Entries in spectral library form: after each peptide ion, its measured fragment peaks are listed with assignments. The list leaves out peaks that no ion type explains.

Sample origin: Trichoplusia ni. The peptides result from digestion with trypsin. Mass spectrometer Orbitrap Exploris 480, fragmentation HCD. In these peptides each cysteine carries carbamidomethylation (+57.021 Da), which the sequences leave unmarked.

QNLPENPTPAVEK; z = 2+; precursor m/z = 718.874
129.102 8 y1-H2O+
130.086 6 y1-NH3+
147.113 13 y1+
169.097 3 int(PA)
199.107 8 int(PT)
215.114 4 a2+
225.098 23 b2-H2O+
226.082 29 b2-NH3+
227.102 18 int(PE)
243.108 78 b2+
258.145 12 y2-H2O+
268.165 7 int(PAV)
276.155 12 y2+
313.151 4 int(NPT)
328.199 4 a3+
338.183 19 b3-H2O+
339.166 11 b3-NH3+
341.146 25 int(PEN)
356.193 30 b3+
367.198 3 int(PTPA)
375.224 6 y3+
397.209 7 int(PAVE)
438.200 3 int(PENP)
446.261 4 y4+
466.267 7 int(PTPAV)
525.307 5 y5-H2O+
532.273 4 y10-H2O++
539.247 8 int(PENPT)
541.280 18 y10++
543.313 60 y5+
597.821 6 y11++
644.364 5 y6+
678.319 6 b6-H2O+
709.870 16 p-H2O++
723.408 6 y7-H2O+
741.414 50 y7+
855.457 24 y8+
876.420 5 b8-H2O+
966.492 5 y9-H2O+
984.494 10 y9+
1044.511 4 b10-H2O+
1063.545 5 y10-H2O+
1081.552 100 y10+
1194.631 14 y11+
Est. probability: 99%

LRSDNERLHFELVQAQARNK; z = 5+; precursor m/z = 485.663
120.081 67 F immonium
129.102 10 y1-H2O+
130.086 5 y1-NH3+
147.113 5 y1+
228.134 5 int(VQ)
243.133 4 int(EL)
249.123 6 int(FE-CO)
261.157 4 y2+
277.118 7 int(FE)
344.198 5 y6++
374.532 11 b9+++
399.714 13 y7-NH3++
408.227 10 y7++
417.257 4 y3+
436.222 14 b7++
457.761 15 y8++
466.569 48 b11+++
471.266 5 y4-NH3+
472.252 8 b4+
482.258 12 p-NH3^5
482.459 14 p-NH3^5 iso1
482.659 9 p-NH3^5 iso2
488.294 23 y4+
492.764 11 b8++
504.263 32 b12+++
514.304 18 y9++
537.287 4 b13+++
561.294 100 b9++
569.820 6 y10-H2O++
578.825 11 y10++
599.325 8 y5-NH3+
616.352 17 y5+
634.828 12 b10++
670.361 4 y6-NH3+
687.394 21 y6+
699.350 49 b11++
755.892 37 b12++
798.422 7 y7-NH3+
805.426 19 b13++
815.448 14 y7+
869.455 5 b14++
Est. probability: 99%